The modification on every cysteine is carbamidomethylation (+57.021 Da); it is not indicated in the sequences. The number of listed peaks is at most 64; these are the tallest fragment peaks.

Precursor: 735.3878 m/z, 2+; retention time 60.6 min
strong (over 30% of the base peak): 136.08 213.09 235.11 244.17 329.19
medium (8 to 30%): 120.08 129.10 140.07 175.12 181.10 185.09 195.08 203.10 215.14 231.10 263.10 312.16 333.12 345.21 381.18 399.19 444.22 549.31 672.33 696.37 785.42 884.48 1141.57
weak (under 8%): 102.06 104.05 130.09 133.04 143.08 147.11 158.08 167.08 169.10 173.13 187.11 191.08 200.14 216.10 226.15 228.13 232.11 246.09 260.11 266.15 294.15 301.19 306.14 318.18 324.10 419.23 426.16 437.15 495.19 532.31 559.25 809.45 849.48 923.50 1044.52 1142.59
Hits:
  ELSQYFAVLTGNK: good
Modifications: none; Monoisotopic mass: 1468.7562 Da; Cleavages seen: 5 of 12; Stretches of unproven order: E1-Y5, F6-V8, G11-N12
Fragment matches:
- y1, 147.11
- y3, 318.18
- y4, 419.23
- y5, 532.31
- y8, 849.48
- y1-H2O, 129.10
- y1-NH3, 130.09
- b3-H2O, 312.16
- a1, 102.06
- a2, 215.14
- imm(F), 120.08
- imm(Y), 136.08
Further peaks fit a co-eluting peptide: DFYCVILDDPGR, charge 2, m/z 735.34; its peaks: y1 175.12, b2 263.10, y3 329.19, y4 444.22, y5 559.25, y6 672.33, y7 785.42, y9 1044.52

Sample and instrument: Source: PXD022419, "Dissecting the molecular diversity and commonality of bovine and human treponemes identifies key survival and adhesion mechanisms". Recorded for this sample: organism: Treponema pedis; material: cell pellet. Peptides were generated by digestion with trypsin. Measured on Q Exactive.